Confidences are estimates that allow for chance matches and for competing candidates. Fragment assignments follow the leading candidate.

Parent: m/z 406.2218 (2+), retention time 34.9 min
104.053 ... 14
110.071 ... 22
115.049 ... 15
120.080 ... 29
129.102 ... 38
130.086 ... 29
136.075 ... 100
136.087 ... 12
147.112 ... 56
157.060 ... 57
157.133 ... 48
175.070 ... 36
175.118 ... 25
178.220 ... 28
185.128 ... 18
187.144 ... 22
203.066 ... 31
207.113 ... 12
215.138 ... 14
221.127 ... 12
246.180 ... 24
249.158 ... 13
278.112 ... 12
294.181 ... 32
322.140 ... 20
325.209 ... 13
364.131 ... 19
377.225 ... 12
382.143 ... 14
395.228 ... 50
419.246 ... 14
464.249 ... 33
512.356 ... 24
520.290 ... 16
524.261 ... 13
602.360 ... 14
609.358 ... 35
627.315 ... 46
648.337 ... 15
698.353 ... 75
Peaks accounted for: 147.112 is y1 +K; 246.180 is y2 +V; 377.225 is y3 +M; 464.249 is y4 +S; 627.315 is y5 +Y; 698.353 is y6 +A; 185.128 is b2 +IA; 129.102 is y1-H2O; 130.086 is y1-NH3; 157.133 is a2; 322.140 is internal AYS; 364.131 is internal YSM-H2O; 382.143 is internal YSM; 104.053 is Imm-M; 136.075 is Imm-Y
Assignment: IAYSMVK
Confidence in the match: 0.99
Mods: none
Chemical formula: C37H62N8O10S
Calculated monoisotopic mass: 810.4310 Da
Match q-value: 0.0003
Source protein: Mitochondrial inner membrane m-AAA protease component paraplegin (SPG7, Q9UQ90)
Precursor neutral mass: 810.429 Da

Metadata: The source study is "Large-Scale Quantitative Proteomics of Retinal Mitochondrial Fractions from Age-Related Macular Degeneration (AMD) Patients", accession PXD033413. The sample analysed here came from Homo sapiens. The sample: material: retinal pigment epithelium, organelle-enriched fraction; clinical group: no AMD (Minnesota Grading System stage 1). Cleavage enzyme: trypsin. MS/MS acquired on Orbitrap Fusion Lumos.